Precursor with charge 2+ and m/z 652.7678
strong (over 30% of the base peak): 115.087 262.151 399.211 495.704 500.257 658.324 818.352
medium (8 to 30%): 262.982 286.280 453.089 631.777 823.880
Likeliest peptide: AAGDGDC[+57.0215]GTTHSR [high, 99%]
Mods: carbamidomethylation on C7 | Molecular formula: C48H77N19O22S | Theoretical neutral mass: 1303.5211 Da | Precursor mass error: -0.1 ppm | Intensity explained: 70% | From protein: Triokinase/FMN cyclase (TKFC, Q3LXA3) | Position in protein: 398-410 | Organism: Homo sapiens | Precursor neutral mass: 1303.521 Da
Identified fragments: 115.09 a2, 262.15 y2, 399.21 y3, 495.70 y9++, 500.26 y4, 658.32 y6, 818.35 y7

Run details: The sample derives from Homo sapiens. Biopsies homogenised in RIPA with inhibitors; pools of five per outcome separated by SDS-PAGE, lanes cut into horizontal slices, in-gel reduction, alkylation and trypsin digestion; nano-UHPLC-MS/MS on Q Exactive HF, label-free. Sample conditions: run type: fraction series; material: kidney cortex biopsy, pooled; fraction: gel slice 08. Peptides were produced with trypsin as the protease. MS/MS acquired on Q Exactive HF.